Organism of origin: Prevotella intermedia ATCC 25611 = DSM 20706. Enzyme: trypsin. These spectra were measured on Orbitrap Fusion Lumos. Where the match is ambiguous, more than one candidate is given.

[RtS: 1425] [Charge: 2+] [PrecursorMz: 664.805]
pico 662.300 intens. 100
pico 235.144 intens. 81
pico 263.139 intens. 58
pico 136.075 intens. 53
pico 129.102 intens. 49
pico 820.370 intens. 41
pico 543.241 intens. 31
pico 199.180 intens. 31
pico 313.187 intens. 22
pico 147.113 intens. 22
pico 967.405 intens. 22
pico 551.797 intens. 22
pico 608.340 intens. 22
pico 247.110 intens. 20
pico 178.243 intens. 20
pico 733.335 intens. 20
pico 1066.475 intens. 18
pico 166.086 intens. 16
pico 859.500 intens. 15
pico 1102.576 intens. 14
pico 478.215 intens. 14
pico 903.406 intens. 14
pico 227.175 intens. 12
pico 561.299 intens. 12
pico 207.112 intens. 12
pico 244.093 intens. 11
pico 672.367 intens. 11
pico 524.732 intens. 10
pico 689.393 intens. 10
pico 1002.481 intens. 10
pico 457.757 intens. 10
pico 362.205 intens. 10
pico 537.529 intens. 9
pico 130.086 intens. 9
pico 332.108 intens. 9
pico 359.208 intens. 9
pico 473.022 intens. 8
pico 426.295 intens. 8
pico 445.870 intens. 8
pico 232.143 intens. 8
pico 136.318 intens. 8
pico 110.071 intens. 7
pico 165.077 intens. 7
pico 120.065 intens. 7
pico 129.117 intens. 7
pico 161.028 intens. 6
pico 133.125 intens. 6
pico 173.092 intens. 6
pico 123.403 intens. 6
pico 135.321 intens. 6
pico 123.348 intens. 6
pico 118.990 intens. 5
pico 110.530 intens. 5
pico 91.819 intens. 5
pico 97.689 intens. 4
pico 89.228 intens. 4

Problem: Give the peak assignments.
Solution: 120.065 = y1, 136.075 = imm(Y), 235.144 = a2, 247.110 = internal VM[+15.9949], 263.139 = b2, 313.187 = internal PSK, 332.108 = y3-H2O, 362.205 = b3, 478.215 = y4, 524.732 = y10-H2O 2+, 543.241 = internal PSKDD, 662.300 = y6, 733.335 = y7, 820.370 = y8, 903.406 = y9-CH4SO, 967.405 = y9, 1002.481 = y10-CH4SO, 1066.475 = y10

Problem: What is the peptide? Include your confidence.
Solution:
#1 YVVM[+15.9949]SAPSKDDT, 99%

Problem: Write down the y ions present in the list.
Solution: y1, y4, y6, y7, y8, y9 and y10.

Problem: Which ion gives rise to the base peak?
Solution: m/z 662.300 is assigned as y6, that is, the last 6 residues (PSKDDT), charge 1+.

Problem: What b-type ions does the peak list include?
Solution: b2 and b3.